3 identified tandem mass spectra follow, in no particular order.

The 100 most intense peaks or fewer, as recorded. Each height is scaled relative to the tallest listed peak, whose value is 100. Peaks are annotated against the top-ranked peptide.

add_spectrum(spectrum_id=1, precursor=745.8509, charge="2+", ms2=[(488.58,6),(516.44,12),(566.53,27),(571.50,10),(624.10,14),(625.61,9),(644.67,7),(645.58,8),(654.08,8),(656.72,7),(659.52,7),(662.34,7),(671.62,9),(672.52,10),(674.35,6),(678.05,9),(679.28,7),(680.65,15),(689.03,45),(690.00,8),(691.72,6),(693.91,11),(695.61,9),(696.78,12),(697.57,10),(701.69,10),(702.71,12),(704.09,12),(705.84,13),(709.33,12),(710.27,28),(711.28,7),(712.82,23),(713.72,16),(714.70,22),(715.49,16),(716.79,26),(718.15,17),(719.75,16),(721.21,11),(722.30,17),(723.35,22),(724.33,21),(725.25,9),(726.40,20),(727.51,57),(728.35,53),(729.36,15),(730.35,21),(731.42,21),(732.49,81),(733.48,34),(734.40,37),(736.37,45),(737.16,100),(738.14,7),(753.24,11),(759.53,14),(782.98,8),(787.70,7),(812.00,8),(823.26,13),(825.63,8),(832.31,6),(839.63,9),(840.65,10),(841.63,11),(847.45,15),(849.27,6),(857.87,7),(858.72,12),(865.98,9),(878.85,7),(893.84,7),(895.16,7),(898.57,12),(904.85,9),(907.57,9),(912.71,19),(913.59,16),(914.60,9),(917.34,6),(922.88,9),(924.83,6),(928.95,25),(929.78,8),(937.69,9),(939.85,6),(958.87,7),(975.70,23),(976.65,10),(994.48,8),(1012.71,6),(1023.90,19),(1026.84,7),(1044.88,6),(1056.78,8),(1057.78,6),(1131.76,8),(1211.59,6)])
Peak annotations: 732.49 y6+, 847.45 y7+, 672.52 y12++, 516.44 b5+, 737.16 precursor-H2O++, 733.48 y6+ 13C
Interpretation: FPDGVKDPAEMER
Posterior probability: 0.98
Modifications: none
Molecular formula: C64H99N17O22S
Protein's organism: Selaginella moellendorffii

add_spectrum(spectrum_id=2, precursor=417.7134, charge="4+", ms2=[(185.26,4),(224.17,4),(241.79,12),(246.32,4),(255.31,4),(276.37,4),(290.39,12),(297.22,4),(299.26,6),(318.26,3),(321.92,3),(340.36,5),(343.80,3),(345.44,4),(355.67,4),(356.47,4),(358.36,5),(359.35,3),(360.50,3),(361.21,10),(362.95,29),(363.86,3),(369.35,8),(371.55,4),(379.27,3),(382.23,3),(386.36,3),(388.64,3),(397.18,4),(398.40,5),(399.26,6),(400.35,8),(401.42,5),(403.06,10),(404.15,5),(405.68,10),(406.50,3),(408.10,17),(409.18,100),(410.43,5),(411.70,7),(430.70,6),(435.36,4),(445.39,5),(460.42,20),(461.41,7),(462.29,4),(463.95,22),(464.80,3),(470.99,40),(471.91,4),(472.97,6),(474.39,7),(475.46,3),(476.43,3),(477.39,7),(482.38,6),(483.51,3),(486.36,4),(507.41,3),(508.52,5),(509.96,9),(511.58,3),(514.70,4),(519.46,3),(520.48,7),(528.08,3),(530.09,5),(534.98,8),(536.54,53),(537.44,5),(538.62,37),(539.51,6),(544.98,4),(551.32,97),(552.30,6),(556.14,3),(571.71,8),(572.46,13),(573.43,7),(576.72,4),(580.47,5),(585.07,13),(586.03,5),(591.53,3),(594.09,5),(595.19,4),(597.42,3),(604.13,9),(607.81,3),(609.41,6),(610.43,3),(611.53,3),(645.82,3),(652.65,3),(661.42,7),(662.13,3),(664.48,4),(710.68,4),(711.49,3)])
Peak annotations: 369.35 y3+, 482.38 y4+, 241.79 y4++, 362.95 y6++, 470.99 y8++, 536.54 y9++, 379.27 b3+, 361.21 b3-H2O+, 463.95 b8-H2O++
Interpretation: QLHFAMTDLELHGR
Posterior probability: 0.98
Modifications: none
Molecular formula: C73H114N22O21S

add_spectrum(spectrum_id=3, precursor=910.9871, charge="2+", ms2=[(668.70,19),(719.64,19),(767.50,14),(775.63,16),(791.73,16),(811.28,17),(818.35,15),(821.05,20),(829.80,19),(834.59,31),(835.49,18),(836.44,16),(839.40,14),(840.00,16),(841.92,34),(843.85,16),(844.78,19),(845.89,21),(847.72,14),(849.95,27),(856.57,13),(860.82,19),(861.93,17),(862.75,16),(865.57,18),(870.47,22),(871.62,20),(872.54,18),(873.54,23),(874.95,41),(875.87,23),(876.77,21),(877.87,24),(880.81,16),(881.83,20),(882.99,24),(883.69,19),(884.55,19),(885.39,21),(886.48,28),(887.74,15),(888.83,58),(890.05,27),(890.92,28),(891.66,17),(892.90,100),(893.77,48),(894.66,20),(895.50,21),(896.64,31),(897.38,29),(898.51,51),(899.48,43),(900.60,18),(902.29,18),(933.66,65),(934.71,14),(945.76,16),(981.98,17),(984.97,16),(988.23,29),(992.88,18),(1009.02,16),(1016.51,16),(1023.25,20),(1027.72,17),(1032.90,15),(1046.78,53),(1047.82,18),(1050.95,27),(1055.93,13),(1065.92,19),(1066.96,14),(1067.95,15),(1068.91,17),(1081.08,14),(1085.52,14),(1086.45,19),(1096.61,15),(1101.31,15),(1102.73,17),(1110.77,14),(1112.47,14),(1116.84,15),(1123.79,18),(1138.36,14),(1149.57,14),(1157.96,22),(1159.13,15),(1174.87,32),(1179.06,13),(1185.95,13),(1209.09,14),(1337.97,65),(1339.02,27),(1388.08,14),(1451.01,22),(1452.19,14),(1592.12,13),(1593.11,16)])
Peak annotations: 719.64 y7+, 834.59 y8+, 933.66 y9+, 1046.78 y10+, 1174.87 y11+, 1337.97 y12+, 1451.01 y13+, 811.28 y15++, 775.63 b7+, 888.83 b8+, 902.29 precursor-H2O++, 835.49 y8+ 13C, 934.71 y9+ 13C, 1047.82 y10+ 13C, 1339.02 y12+ 13C, 1452.19 y13+ 13C
Interpretation: VTGLLYQIVDDVADATK
Posterior probability: 0.99
Modifications: none
Molecular formula: C81H133N19O28

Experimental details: Source organism: Selaginella moellendorffii. Experimental condition: run type: fraction series; material: green tissue; extract: native protein extract, size exclusion chromatography; fraction: SEC fraction 23. For digestion, trypsin was used. For these measurements the instrument was Orbitrap Fusion Lumos. The fragment scans are low resolution (about ±0.5 m/z).